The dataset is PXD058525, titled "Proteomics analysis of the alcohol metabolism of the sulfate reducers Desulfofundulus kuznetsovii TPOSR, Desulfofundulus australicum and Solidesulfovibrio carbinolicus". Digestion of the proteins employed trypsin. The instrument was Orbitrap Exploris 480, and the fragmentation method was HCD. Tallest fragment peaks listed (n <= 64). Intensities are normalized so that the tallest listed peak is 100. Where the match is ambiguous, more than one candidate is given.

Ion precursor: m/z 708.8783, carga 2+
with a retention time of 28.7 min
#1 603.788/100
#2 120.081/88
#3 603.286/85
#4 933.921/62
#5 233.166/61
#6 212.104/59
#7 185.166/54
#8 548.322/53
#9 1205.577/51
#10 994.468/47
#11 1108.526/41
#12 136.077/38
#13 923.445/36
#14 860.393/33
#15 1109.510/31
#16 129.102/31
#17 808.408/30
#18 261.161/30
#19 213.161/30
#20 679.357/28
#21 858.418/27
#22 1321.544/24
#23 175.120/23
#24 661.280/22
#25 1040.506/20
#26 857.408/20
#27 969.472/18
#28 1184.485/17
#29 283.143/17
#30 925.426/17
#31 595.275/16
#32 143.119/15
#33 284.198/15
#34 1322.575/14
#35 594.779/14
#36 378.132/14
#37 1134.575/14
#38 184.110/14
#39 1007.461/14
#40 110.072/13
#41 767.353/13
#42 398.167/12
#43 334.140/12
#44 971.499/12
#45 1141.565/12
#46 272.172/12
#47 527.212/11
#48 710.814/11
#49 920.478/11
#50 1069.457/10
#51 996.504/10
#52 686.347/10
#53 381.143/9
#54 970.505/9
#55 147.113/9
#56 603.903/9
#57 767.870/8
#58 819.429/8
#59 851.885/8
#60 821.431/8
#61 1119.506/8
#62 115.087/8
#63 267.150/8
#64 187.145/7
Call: VLAYIGNPDADLR
Match confidence: fairly high
Modifications: none | Theoretical neutral mass: 1415.7409 Da | Precursor error: +0.8 ppm | Share of listed intensity explained: 13% | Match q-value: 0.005 | Observed mass: 1415.742 Da
Annotated peaks: 136.077 immonium Y | 175.120 y1+ | 185.166 a2+ | 213.161 b2+ | 284.198 b3+ | 686.347 y6+ | 857.408 y8+ | 970.505 y9+ | 996.504 b10-H2O+